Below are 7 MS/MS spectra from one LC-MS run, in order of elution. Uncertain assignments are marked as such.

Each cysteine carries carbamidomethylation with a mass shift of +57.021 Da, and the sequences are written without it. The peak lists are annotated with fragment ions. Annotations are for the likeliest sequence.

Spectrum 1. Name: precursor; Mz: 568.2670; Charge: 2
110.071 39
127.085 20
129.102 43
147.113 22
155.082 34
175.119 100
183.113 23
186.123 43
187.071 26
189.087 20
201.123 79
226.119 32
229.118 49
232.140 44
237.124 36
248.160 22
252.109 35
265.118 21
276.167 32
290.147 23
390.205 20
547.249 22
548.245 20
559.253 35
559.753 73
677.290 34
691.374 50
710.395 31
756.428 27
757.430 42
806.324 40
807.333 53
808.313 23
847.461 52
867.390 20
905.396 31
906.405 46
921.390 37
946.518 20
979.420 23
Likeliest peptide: no peptide assigned

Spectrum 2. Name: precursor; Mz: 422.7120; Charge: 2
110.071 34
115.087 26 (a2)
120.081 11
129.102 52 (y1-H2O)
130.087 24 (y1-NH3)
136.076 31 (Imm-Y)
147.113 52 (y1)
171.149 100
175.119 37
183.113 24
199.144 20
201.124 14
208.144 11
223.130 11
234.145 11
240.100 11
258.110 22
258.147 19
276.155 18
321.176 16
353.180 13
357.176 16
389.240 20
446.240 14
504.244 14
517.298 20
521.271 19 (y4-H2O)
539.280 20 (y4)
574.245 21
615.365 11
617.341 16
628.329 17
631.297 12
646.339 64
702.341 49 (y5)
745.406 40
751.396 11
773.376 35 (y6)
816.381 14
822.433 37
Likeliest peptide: AAYLQEK with a sodium ion in place of a proton (+21.982 Da); the site is not settled [strong, 90%]

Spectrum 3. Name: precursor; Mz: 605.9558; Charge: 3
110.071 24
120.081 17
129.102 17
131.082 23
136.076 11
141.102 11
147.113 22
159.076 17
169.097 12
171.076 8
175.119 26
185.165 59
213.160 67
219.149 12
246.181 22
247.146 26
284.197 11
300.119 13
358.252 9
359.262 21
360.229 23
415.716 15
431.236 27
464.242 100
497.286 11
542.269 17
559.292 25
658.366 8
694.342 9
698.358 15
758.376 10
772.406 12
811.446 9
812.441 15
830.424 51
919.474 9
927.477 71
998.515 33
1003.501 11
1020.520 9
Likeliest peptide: no reliable match

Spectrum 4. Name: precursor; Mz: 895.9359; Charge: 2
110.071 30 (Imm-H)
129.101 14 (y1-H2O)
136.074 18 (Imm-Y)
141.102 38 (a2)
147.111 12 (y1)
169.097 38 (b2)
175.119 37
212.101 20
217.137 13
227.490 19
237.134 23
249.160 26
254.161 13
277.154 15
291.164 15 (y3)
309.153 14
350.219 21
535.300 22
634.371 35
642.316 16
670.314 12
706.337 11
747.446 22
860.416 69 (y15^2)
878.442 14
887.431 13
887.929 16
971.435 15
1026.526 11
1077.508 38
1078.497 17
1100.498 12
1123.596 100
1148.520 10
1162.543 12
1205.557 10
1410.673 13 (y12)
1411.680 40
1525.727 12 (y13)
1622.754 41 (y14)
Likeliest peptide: APPN[Deamidated]PTLEHFYMTSGK [very weak, 20%] or APPNPTLEHFYMTSGK selected as M+1 [very weak, 20%]
The extra dalton could be deamidation or an isotope peak.

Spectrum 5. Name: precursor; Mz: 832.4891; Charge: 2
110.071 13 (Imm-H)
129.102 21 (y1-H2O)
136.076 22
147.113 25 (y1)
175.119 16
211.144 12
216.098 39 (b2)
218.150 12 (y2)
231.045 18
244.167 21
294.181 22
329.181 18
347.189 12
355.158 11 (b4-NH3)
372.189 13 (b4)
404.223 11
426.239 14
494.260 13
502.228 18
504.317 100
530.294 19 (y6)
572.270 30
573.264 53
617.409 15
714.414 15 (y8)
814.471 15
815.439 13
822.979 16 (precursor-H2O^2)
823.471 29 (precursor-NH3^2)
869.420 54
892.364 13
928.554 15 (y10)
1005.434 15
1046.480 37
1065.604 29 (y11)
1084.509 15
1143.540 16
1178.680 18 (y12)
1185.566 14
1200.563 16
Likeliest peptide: QSGVIIHTIALGPSAAK selected as M+1 [strong, 90%]

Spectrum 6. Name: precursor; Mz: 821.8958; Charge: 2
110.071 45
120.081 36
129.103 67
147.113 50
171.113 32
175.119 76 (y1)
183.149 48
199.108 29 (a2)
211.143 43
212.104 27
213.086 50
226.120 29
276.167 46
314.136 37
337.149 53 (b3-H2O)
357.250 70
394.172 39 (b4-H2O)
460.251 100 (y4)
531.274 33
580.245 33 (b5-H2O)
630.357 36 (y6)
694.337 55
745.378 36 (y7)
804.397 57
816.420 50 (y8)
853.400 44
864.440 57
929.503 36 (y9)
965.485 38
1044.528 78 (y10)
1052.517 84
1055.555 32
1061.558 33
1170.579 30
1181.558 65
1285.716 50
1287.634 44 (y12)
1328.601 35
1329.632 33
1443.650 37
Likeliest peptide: EPQGWDLADAVPTSR selected as M+1 [very strong, 99%]

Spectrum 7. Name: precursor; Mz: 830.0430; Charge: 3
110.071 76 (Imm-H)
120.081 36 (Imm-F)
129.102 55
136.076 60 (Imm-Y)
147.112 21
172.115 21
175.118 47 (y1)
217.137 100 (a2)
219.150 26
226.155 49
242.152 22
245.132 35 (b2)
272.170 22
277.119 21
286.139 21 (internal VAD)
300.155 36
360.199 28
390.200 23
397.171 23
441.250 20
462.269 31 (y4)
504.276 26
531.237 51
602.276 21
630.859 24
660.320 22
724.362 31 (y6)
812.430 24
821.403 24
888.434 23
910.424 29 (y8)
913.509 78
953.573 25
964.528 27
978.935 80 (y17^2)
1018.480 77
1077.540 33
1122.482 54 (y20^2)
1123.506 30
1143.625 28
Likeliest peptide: MIATDPDDIHAYNVADFDSLSR, carrying a sodium ion in place of a proton (+21.982 Da) at an undetermined site [weak, 40%]

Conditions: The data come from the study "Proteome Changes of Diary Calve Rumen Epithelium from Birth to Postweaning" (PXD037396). The sample was obtained from Bos taurus. The sample: strain: Holstein; material: rumen epithelium. The digest was prepared with trypsin. Acquisition details: instrument Q Exactive HF, fragmentation HCD.